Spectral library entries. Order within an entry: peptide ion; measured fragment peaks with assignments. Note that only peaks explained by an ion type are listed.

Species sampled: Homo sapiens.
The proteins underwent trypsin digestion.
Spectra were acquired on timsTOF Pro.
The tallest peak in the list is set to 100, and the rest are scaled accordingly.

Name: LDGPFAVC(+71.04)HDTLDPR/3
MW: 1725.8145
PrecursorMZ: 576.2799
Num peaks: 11
272.175 100 y2
583.293 6 b6-H2O
698.341 9 y6-H2O
721.353 6 y12 2+
721.851 7 y12 2+ M+1
749.863 17 y13 2+
807.362 11 y14 2+
853.417 24 y7
1027.462 14 y8
1126.529 6 y9
1227.546 20 b11
Conf.: confident